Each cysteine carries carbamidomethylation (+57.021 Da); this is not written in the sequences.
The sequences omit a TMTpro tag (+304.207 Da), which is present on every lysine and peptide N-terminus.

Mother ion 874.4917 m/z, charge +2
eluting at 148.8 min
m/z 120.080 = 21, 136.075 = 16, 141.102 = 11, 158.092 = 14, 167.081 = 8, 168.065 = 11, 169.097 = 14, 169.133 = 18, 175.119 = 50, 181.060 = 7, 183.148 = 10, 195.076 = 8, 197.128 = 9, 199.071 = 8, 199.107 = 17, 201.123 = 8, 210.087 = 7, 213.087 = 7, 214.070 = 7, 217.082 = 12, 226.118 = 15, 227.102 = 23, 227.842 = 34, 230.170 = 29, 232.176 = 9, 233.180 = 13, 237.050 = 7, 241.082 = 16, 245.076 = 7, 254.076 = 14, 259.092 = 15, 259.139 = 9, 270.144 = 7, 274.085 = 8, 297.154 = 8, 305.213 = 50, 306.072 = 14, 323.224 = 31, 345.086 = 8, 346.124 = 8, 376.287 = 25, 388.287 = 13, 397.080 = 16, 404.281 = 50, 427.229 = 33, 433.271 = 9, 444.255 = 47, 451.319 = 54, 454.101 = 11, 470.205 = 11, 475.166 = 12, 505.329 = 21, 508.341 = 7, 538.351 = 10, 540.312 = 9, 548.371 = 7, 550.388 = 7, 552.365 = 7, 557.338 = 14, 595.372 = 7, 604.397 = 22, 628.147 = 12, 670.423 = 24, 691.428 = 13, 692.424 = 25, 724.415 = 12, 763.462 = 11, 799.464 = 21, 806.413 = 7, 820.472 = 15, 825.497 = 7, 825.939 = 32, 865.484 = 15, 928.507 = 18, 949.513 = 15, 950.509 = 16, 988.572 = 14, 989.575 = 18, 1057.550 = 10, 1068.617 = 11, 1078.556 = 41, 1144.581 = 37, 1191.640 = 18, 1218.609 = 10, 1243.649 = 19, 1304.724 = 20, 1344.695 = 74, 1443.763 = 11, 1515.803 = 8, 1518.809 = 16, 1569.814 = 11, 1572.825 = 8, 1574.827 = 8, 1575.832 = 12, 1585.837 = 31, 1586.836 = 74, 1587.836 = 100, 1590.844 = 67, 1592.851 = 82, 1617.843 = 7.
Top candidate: VTVSEEEILPATR
Conf.: very strong, 99%
Runners-up: -
Molecular formula: C70[13C]7H131N17[15N]2O26
Calculated mass: 1746.9688 Da
Species: Homo sapiens
Neutral mass: 1746.969 Da
Stretches of unproven order: P10-T12
Fragment assignments: 158.09 [y1-NH3]; 175.12 [y1]; 259.14 [y2-NH3]; 270.14 [int(PAT)]; 305.21 [whole tag]; 346.12 [int(SEE)]; 376.29 [a1]; 404.28 [b1]; 427.23 [y4-NH3]; 444.26 [y4]; 475.17 [int(SEEE)]; 505.33 [b2]; 540.31 [y5-NH3]; 557.34 [y5]; 604.40 [b3]; 670.42 [y6]; 691.43 [b4]; 799.46 [y7]; 820.47 [b5]; 865.48 [p-H2O++]; 928.51 [y8]; 949.51 [b6]; 950.51 [b6 isotope]; 1057.55 [y9]; 1078.56 [b7]; 1144.58 [y10]; 1191.64 [b8]; 1243.65 [y11]; 1304.72 [b9]; 1344.70 [y12]

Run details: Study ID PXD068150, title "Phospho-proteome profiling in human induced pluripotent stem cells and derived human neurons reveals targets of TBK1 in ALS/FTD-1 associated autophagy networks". This one is from Homo sapiens. The sample: method: TMTpro 18-plex, Orbitrap HCD MS2. The digesting enzyme was trypsin. Fragmented by HCD.